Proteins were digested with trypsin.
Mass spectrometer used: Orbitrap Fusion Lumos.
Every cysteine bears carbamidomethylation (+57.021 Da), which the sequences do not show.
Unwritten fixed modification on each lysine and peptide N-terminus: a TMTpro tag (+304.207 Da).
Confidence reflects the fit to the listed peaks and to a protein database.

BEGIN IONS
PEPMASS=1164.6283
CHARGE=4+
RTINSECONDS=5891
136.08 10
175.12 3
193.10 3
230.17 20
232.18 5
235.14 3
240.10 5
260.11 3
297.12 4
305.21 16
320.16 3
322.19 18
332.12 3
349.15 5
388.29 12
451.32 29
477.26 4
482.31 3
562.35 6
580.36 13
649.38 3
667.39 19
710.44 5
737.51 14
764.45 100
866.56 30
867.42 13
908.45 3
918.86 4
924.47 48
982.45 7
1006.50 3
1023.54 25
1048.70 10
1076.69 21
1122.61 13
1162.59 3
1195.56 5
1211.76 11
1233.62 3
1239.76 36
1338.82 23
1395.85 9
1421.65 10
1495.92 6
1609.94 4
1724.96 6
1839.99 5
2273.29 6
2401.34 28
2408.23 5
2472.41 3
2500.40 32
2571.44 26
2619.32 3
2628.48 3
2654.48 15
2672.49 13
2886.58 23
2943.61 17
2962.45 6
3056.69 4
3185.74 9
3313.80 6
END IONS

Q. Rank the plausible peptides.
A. KEPLYVGVDDDKEVATVDGLEQGYVVCPSEK (prob. 0.99)

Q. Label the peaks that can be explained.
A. 136.08 -> imm(Y), 260.11 -> int. VC, 305.21 -> intact tag, 320.16 -> int. YVG, 349.15 -> int. QGY, 451.32 -> y1, 482.31 -> b3²⁺, 562.35 -> y2-H2O, 580.36 -> y2, 649.38 -> y3-H2O, 667.39 -> y3, 737.51 -> b1, 764.45 -> y4, 866.56 -> b2, 924.47 -> y5, 1023.54 -> y6, 1048.70 -> a4, 1076.69 -> b4, 1122.61 -> y7, 1211.76 -> a5, 1239.76 -> b5, 1338.82 -> b6, 1395.85 -> b7, 1609.94 -> b9, 1724.96 -> b10, 1839.99 -> b11, 2401.34 -> b13, 2472.41 -> a14, 2500.40 -> b14, 2571.44 -> b15, 2654.48 -> b16-H2O, 2672.49 -> b16, 2886.58 -> b18, 2943.61 -> b19, 3056.69 -> b20, 3185.74 -> b21, 3313.80 -> b22

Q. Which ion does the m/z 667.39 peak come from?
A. That's y3 at m/z 667.39, in other words the last 3 residues (SEK), charge 1+.

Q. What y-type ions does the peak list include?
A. y1, y2, y3, y4, y5, y6 and y7.

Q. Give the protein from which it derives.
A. ATP-dependent RNA helicase DDX18 (Ddx18, Q8K363), residues 371 to 401.